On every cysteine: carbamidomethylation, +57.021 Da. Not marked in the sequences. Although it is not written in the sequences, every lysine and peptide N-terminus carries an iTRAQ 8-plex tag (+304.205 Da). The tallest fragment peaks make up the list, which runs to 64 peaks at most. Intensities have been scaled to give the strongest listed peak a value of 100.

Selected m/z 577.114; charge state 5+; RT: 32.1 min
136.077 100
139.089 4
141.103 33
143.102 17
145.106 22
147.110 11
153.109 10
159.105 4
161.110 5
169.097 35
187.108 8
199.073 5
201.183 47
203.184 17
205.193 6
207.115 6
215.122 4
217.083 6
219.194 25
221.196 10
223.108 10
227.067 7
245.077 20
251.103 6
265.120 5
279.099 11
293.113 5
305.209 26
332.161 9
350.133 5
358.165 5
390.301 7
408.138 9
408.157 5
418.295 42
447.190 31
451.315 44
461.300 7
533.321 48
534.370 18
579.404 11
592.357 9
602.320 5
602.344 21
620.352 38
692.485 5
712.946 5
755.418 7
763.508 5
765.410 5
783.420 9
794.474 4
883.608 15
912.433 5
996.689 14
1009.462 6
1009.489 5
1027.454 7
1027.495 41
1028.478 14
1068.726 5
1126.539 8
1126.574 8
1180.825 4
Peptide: IDSYEDVPAYDELALKK (prob. 99%)
Molecular formula: C110[13C]21H209N28[15N]3O40; Calculated mass: 2880.5889 Da; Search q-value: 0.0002; Species: Arachis hypogaea; Neutral mass: 2880.534 Da
Fragment ions:
| m/z | ion |
|---|---|
| 136.077 | imm. Y |
| 141.103 | internal-PA-CO |
| 169.097 | internal-PA |
| 217.083 | internal-ED-CO |
| 223.108 | internal-SY-CO |
| 227.067 | internal-ED-H2O |
| 245.077 | internal-ED |
| 251.103 | internal-SY |
| 265.120 | internal-YE-CO |
| 279.099 | internal-YD |
| 293.113 | internal-YE |
| 305.209 | cleaved tag |
| 332.161 | internal-PAY |
| 350.133 | internal-AYD |
| 358.165 | internal-DEL |
| 390.301 | a1 |
| 408.138 | internal-YED |
| 418.295 | b1 |
| 447.190 | internal-PAYD |
| 451.315 | y1 |
| 533.321 | b2 |
| 534.370 | y4++ |
| 592.357 | a3 |
| 602.344 | b3-H2O |
| 620.352 | b3 |
| 712.946 | y7++ |
| 755.418 | a4 |
| 765.410 | b4-H2O |
| 783.420 | b4 |
| 794.474 | y8++ |
| 883.608 | y2 |
| 912.433 | b5 |
| 996.689 | y3 |
| 1009.489 | b6-H2O |
| 1027.495 | b6 |
| 1126.574 | b7 |
| 1180.825 | y5 |

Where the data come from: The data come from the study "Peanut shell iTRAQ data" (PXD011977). The analysed material came from Arachis hypogaea. The sample: run type: fraction series; material: shell; extract: high-pH reversed-phase peptide fraction; itraq channels: mixed treatment conditions. The enzyme used for digestion was trypsin. Mass spectrometer: TripleTOF 5600.